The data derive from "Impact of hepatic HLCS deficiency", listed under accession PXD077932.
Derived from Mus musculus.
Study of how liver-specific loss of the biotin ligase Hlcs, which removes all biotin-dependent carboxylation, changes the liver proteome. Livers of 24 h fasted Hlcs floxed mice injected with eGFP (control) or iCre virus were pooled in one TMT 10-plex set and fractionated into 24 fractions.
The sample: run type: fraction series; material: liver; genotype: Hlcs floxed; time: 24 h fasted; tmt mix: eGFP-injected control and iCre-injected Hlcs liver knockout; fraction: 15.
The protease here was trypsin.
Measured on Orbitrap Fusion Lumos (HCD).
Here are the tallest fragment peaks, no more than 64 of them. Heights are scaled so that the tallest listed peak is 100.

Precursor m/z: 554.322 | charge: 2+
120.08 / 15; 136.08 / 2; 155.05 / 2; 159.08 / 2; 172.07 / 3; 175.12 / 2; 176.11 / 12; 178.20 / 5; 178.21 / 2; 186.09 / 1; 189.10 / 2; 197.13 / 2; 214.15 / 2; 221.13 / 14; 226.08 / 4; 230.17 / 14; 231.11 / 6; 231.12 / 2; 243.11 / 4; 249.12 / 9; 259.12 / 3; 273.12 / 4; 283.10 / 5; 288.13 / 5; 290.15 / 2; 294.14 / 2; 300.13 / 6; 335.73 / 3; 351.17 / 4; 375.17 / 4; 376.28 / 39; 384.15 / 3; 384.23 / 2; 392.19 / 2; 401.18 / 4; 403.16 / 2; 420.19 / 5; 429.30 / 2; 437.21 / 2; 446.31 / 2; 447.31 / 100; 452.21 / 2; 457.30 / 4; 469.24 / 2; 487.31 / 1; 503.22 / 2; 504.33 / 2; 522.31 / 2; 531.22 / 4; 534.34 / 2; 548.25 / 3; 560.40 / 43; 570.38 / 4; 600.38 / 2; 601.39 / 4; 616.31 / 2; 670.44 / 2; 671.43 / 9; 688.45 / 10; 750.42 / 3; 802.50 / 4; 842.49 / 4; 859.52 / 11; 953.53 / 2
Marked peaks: 120.08: immonium F; 159.08: int TG; 172.07: int GN; 221.13: a2; 230.17: whole tag; 231.11: b2-H2O; 243.11: int NQ; 249.12: b2; 273.12: int TGN; 288.13: b3-H2O; 300.13: int GNQ; 376.28: y1; 392.19: a4; 401.18: int TGNQ; 403.16: b4-NH3; 420.19: b4; 429.30: y2-H2O; 447.31: y2; 531.22: b5-NH3; 548.25: b5; 560.40: y3; 670.44: y4-H2O; 671.43: y4-NH3; 688.45: y4; 802.50: y5; 842.49: y6-NH3; 859.52: y6
Interpretation: FTGNQIAK[TMT6plex] (prob. 0.99)
Formula: C47[13C]4H83N12[15N]O14
Monoisotopic mass: 1106.6287 Da
Cleavages seen: 6 of 7
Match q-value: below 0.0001
Organism: Mus musculus
Stretches of unproven order: F1-T2